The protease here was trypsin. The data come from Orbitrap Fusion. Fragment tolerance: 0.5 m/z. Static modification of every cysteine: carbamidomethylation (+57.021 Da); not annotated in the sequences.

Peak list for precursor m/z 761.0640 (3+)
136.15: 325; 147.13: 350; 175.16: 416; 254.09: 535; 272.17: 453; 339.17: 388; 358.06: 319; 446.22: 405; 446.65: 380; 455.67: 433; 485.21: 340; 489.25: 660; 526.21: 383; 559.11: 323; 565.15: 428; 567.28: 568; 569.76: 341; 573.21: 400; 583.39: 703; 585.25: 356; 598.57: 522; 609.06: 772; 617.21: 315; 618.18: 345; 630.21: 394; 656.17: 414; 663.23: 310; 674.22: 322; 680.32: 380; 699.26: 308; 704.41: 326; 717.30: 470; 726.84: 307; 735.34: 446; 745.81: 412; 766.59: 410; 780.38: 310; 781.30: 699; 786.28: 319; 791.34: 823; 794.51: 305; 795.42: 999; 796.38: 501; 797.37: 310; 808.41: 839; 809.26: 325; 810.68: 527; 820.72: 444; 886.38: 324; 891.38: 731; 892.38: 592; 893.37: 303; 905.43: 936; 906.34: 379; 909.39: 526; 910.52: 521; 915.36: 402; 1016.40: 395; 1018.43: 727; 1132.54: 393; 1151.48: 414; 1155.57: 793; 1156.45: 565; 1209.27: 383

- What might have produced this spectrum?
  * NVHTDLQTLQLINSNQDSLK [99%]

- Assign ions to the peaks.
  - y(8)+, 905.43
- b(7)+, 808.41
- y(7)+, 791.34
- y(9)+, 1018.43
- b(5)+, 567.28
- b(8)+, 909.39
- b(13)++, 745.81
- y(16)++, 915.36
- y(11)++, 630.21
- b(6)+, 680.32
- y(8)+ M+1, 906.34
- y(1)+, 147.13
- y(6)+, 704.41
- b(7)+ M+1, 809.26

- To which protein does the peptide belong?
  O-methyltransferase, family 2 (Tery_3121, Q10ZS1), residues 11 to 30.